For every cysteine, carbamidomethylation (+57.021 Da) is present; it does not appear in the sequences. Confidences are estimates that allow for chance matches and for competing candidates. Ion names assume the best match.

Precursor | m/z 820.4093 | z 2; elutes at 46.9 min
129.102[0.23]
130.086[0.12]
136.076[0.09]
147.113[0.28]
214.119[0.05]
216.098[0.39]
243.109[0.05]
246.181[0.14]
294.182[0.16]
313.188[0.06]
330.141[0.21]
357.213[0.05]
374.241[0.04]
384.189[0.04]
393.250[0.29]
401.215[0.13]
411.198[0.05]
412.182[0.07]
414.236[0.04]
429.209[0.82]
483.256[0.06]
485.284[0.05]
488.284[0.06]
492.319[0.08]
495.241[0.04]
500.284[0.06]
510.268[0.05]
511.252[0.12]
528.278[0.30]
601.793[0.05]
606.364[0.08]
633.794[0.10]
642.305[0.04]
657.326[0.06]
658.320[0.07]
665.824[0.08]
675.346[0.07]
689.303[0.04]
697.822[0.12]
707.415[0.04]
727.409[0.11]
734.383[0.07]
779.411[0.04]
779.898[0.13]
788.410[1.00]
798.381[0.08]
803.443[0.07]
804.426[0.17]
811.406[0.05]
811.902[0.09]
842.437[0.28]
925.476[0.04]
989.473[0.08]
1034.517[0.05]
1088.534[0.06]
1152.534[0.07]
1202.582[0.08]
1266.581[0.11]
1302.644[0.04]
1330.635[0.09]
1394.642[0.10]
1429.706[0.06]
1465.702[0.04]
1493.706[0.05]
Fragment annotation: y1 +K 147.113 | y2 +V 246.181 | y3 +Q 374.241 | y4 +N 488.284 | y6 +M(+15.99)Y 798.381 | b4 485.284 | b6 +LE 727.409 | b7 +D 842.437 | b8 +M(+15.99) 989.473 | b8++ 495.241 | b9 +Y 1152.534 | b10 +N 1266.581 | b10++ 633.794 | b11 +Q 1394.642 | b11++ 697.822 | b12 +V 1493.706 | y1-H2O 129.102 | y1-NH3 130.086 | y3-NH3 357.213 | y6-CH4SO 734.383 | b8-CH4SO 925.476 | b9-CH4SO 1088.534 | b10-CH4SO 1202.582 | b11-CH4SO 1330.635 | b11-NH3++ 689.303 | b12-CH4SO 1429.706 | parent-CH4SO++ 788.410 | parent-H2O++ 811.406 | parent-NH3++ 811.902 | immonium Y 136.076
Leading candidate: LSQRLEDM(+15.99)YNQVK
Confidence: almost certain
Other possibilities: nothing close
Modifications: oxidation on M8
Precursor mass error: +0.3 ppm
Protein's organism: Dicentrarchus labrax
Precursor neutral mass: 1638.804 Da

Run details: Material from Dicentrarchus labrax was analysed. The sample: material: blood serum. The digest was prepared with trypsin. For these measurements the instrument was Orbitrap Exploris 480.